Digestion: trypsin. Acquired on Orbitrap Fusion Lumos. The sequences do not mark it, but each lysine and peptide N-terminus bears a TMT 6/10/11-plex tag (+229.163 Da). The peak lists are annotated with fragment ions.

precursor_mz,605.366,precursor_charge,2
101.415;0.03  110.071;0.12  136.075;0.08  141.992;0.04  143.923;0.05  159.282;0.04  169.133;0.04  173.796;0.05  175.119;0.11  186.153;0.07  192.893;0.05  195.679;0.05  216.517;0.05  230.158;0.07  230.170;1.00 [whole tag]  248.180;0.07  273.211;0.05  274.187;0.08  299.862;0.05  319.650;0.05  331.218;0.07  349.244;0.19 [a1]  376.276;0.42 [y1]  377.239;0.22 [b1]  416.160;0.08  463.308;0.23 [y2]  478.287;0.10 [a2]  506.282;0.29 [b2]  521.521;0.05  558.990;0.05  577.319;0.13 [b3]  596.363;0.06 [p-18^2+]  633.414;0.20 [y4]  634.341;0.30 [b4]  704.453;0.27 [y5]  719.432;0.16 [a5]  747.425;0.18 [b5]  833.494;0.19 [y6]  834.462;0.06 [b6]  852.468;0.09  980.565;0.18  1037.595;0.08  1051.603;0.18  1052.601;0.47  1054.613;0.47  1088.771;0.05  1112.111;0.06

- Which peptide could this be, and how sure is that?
  FEAGISK
Confidence: confident, 99%

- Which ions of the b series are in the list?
  b1, b2, b3, b4, b5 and b6.

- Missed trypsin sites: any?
  None were missed.

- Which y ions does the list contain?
  y1, y2, y4, y5 and y6.